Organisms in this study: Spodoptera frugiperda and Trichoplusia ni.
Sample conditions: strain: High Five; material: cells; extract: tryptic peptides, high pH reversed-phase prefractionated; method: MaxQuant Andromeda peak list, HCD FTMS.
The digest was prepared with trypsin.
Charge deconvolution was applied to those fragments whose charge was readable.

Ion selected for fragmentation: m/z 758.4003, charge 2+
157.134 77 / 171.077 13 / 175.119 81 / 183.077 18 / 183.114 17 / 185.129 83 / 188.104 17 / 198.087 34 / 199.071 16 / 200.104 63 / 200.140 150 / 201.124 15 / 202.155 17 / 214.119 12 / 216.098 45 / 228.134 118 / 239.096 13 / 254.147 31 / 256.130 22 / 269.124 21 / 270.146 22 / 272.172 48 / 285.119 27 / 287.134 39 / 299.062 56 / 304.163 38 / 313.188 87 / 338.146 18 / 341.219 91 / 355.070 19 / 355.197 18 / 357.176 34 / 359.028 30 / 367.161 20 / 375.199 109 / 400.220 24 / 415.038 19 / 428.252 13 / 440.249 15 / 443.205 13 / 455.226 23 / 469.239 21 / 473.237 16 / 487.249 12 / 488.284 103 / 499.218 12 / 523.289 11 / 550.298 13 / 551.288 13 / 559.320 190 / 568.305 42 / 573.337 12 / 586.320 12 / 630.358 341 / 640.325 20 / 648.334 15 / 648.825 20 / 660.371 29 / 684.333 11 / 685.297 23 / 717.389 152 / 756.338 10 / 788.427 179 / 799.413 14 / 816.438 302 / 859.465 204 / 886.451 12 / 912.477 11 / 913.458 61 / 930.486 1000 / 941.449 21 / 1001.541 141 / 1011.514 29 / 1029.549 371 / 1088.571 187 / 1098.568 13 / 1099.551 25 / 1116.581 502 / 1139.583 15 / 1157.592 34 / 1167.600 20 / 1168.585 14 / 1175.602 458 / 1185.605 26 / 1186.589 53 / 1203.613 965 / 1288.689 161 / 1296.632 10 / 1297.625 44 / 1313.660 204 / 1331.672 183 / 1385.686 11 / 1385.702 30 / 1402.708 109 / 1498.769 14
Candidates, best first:
1. IAQSSVNWAALAER [99%]
PTMs: none
Chemical formula: C66H106N20O21
Theoretical neutral mass: 1514.7841 Da
Precursor error: +1.3 ppm
Matched intensity: 65%
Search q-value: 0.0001
Source protein: ATP synthase subunit d, mitochondrial (LOC113498054, A0A7E5W0A6)
Position in protein: 5-18
Order not fixed by the main ion series: none
Peak labels: 175.119 = y1 | 304.163 = y2 | 375.199 = y3 | 488.284 = y4 | 559.320 = y5 | 630.358 = y6 | 816.438 = y7 | 930.486 = y8 | 1029.549 = y9 | 1116.581 = y10 | 1203.613 = y11 | 1331.672 = y12 | 1402.708 = y13 | 185.129 = b2 | 313.188 = b3 | 400.220 = b4 | 487.249 = b5 | 586.320 = b6 | 886.451 = b8 | 287.134 = y2-NH3 | 799.413 = y7-NH3 | 912.477 = y8-H2O | 913.458 = y8-NH3 | 1098.568 = y10-H2O | 1099.551 = y10-NH3 | 1185.605 = y11-H2O | 1186.589 = y11-NH3 | 1313.660 = y12-H2O | 1385.686 = y13-NH3 | 469.239 = b5-H2O | 568.305 = b6-H2O | 157.134 = a2 | 188.104 = QS-CO internal | 198.087 = QS-H2O internal | 200.104 = AQ internal | 214.119 = VN internal | 216.098 = QS internal | 443.205 = NWAA internal